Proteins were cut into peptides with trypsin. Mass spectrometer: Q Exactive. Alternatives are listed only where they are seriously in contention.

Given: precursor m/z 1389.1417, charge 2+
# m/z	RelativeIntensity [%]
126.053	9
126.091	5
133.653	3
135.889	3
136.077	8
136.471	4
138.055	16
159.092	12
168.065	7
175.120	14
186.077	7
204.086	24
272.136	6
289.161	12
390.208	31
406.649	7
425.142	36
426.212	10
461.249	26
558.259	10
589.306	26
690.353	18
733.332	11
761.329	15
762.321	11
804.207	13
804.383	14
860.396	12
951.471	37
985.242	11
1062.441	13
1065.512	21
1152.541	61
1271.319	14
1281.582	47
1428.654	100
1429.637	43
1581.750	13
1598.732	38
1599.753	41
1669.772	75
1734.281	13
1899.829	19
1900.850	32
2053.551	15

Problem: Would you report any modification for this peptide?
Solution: Yes; carbamidomethylation on C9 and acetylation on K12.

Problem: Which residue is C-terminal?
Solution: R, arginine.

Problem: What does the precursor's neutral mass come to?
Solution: Taking the proton mass 1.00728 off the m/z and then multiplying by 2 gives 2776.269 Da.

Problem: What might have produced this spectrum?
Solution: GYSLGNWVC[Carbamidomethyl]AAK[Acetyl]FESNFNTQATNR
Chance of being right: 90%
Close rivals: none found

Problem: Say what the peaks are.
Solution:
175.120: y1
289.161: y2
390.208: y3
461.249: y4
589.306: y5
690.353: y6
804.383: y7
951.471: y8
1065.512: y9
1152.541: y10
1281.582: y11
1428.654: y12
1598.732: y13
1669.772: y14
1900.850: y16
272.136: y2-17
1581.750: y13-17
761.329: b7-17
860.396: b8-17
126.091: imm(K(ac)-17)
136.077: imm(Y)
159.092: imm(W)

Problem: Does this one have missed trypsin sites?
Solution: No.

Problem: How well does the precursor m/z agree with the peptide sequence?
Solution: Computed m/z 1389.1405, giving +0.9 ppm error.

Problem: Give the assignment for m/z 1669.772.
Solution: mz=1669.772; ion=y14; description=the last 14 residues (AKFESNFNTQATNR), charge 1+